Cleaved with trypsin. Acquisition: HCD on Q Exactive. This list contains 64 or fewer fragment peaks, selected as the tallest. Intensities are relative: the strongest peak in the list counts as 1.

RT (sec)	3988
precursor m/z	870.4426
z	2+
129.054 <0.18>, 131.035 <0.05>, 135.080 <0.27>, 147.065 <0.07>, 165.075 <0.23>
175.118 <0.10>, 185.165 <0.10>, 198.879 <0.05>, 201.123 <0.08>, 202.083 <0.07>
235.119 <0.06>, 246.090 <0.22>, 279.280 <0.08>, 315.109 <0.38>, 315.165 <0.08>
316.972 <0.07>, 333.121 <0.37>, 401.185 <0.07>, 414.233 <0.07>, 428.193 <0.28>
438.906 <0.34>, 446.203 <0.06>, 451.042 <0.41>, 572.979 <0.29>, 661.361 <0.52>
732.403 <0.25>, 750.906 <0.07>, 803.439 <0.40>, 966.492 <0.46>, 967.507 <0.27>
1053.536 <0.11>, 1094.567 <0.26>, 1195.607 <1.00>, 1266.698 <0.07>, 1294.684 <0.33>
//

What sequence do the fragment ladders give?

Converting the precursor at m/z 870.4426 (2+) to neutral mass gives 1738.871 Da.

Reading the y ions from the C-terminus, with water plus a proton (19.018) as the start:
y1 175.118: +156.100 = R
y ion 661.361: +486.243 = a gap, left open
y ion 732.403: +71.042 = A
y ion 803.439: +71.036 = A
y ion 966.492: +163.053 = Y
y ion 1094.567: +128.075 = Q
y ion 1195.607: +101.040 = T
y ion 1294.684: +99.077 = V
Gap from the last y ion to MH+: 445.19 = a gap, left open

b ladder from the N-terminus, baseline proton = 1.007:
b2 246.090: +245.083 = perhaps M + N (order unknown)
b3 333.121: +87.031 = S
b4 446.203: +113.082 = L/I

Result: <gap 245.083>SLVTQYAA<gap 486.243>R, incomplete where a mass is shown. I and L are not distinguished.

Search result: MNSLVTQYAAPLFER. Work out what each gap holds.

245.083 Da is MN, whose residues add up to 245.083.
486.243 Da is PLFE, whose residues add up to 486.248.
The peptide's calculated mass is 1738.871 Da.

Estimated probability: 0.99
Peak assignments: 175.118 = y1; 201.123 = int SL; 202.083 = int NS; 246.090 = b2; 315.109 = b3-H2O; 315.165 = int NSL; 333.121 = b3; 414.233 = int NSLV; 428.193 = b4-H2O; 446.203 = b4; 661.361 = y5; 732.403 = y6; 803.439 = y7; 966.492 = y8; 1094.567 = y9; 1195.607 = y10; 1294.684 = y11